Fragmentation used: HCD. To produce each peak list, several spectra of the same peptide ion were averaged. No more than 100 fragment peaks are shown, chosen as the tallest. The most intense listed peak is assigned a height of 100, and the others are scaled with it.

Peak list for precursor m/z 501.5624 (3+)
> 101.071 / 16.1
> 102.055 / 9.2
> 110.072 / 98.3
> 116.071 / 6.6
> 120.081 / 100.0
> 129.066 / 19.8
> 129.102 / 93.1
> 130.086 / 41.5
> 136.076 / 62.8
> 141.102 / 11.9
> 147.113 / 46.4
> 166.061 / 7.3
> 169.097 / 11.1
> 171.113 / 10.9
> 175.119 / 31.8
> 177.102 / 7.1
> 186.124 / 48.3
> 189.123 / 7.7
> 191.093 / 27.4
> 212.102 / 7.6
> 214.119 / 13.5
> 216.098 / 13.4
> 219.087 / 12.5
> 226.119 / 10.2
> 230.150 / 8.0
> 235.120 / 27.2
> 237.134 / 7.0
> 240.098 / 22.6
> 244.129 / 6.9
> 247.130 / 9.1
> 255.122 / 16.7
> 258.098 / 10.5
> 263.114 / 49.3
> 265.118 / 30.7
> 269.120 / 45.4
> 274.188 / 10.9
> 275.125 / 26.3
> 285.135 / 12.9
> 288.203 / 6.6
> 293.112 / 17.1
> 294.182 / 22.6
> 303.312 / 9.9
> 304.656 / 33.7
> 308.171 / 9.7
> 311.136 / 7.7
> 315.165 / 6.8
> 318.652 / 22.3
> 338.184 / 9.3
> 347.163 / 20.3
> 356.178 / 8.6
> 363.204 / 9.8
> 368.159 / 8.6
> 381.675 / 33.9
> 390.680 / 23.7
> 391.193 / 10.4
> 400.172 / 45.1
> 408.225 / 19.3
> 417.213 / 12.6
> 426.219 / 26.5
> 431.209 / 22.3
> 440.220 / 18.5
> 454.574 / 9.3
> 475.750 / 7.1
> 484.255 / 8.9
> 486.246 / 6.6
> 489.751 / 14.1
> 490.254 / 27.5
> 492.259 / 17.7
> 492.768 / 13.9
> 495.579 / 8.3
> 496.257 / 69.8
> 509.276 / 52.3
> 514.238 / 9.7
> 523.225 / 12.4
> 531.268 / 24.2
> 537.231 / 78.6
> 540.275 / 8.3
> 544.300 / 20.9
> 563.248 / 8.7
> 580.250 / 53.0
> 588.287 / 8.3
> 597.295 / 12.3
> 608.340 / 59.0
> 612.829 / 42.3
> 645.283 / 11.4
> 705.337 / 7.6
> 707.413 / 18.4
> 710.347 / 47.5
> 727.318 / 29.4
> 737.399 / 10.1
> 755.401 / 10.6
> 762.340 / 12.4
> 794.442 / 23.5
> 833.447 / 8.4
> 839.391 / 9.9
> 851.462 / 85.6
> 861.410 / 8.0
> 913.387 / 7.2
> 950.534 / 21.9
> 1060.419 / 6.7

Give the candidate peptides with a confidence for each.
  NVTKM(ox)DAFGC(cam)TSR (confidence 99%)

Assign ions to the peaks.
175.119 [y1], 363.204 [y3], 523.225 [y4], 580.250 [y5], 727.318 [y6], 913.387 [y8], 1060.419 [y9], 645.283 [y11^2], 214.119 [b2], 315.165 [b3], 390.680 [y7-H2O^2], 186.124 [a2], 120.081 [imm. F]

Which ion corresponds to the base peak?
m/z 120.081 is labelled imm. F, which refers to the immonium ion of phenylalanine.

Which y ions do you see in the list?
y1, y3, y4, y5, y6, y8, y9 and y11.

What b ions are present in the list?
b2 and b3.